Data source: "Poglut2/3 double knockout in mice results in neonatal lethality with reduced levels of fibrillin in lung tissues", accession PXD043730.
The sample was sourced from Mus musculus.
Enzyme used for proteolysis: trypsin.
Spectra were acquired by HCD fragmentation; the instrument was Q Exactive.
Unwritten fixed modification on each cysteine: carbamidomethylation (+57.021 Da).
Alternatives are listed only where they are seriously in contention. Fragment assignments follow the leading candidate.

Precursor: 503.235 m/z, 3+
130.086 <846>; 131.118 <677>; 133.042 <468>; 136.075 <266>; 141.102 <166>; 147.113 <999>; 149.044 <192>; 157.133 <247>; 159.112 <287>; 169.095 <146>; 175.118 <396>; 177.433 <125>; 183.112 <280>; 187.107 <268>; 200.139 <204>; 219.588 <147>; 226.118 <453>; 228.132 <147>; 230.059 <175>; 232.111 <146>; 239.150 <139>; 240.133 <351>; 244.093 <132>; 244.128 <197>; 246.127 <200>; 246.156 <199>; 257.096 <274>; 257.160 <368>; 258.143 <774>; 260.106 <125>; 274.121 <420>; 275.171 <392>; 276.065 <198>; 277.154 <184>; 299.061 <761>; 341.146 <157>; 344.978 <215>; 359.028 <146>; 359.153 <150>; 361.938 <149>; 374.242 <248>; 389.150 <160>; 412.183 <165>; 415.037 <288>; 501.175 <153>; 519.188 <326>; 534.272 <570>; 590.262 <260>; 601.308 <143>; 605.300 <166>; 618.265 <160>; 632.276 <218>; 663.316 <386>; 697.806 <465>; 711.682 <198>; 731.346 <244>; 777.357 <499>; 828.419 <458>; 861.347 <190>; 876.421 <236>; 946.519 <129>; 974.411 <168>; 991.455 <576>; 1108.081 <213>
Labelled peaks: 147.113 y1 | 275.171 y2 | 374.242 y3 | 534.272 y4 | 663.316 y5 | 777.357 y6 | 876.421 y7 | 991.455 y8 | 697.806 y11(2+) | 274.121 b2 | 389.150 b3 | 632.276 b5 | 731.346 b6 | 974.411 b8 | 130.086 y1-17 | 257.160 y2-18 | 258.143 y2-17 | 246.127 a2 | 519.188 CDKD internal | 133.042 C(cam) immonium
First choice: LCDKDVNECVQK
Estimated probability: 99%
Calculated monoisotopic mass: 1506.6807 Da
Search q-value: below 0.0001
Source protein: Growth arrest-specific protein 6 (Gas6, Q61592)
Observed mass: 1506.683 Da
Order not fixed by the main ion series: none